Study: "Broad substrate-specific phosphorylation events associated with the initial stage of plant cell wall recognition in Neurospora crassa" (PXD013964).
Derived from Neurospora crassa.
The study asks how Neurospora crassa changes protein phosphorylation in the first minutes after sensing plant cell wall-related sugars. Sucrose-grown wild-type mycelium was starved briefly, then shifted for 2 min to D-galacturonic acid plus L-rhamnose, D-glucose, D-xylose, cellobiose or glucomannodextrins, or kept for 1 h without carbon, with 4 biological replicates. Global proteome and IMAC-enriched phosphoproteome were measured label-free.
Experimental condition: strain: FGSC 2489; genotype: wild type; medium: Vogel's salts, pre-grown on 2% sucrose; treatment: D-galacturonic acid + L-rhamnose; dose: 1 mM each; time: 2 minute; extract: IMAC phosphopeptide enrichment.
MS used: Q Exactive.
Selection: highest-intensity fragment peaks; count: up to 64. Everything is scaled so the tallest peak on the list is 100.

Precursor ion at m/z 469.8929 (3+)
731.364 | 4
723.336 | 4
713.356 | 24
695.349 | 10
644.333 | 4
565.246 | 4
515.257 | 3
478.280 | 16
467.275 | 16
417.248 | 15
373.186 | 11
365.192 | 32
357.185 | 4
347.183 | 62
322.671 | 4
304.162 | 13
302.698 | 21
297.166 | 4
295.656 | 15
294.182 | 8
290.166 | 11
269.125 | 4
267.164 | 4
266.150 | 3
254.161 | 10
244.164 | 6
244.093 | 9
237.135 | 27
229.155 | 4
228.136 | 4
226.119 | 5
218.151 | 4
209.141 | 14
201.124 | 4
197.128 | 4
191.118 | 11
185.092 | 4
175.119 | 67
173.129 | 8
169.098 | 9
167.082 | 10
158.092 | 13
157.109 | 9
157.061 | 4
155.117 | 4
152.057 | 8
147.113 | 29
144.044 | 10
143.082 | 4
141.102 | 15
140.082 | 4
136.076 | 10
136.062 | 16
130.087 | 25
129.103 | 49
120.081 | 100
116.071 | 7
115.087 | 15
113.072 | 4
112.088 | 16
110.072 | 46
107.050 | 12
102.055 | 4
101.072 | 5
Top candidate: HVQITSS(ph)GTLER
How sure: 75%
Close rivals: HVQITS(ph)SGTLER [20%]
Measured neutral mass: 1406.657 Da
Fragment matches under the best match: {"101.072": "Imm-Q", "102.055": "Imm-E", "110.072": "Imm-H", "112.088": "Imm-R-NH3", "157.109": "y(1)-H2O+", "158.092": "y(1)-NH3+", "175.119": "y(1)+", "209.141": "a(2)+", "237.135": "b(2)+", "290.166": "b(5)++", "304.162": "y(2)+", "322.671": "y(6)-H3PO4++", "347.183": "b(3)-H2O+", "365.192": "b(3)+", "417.248": "y(3)+", "478.280": "b(4)+", "644.333": "y(6)-H3PO4+", "731.364": "y(7)-H3PO4+"}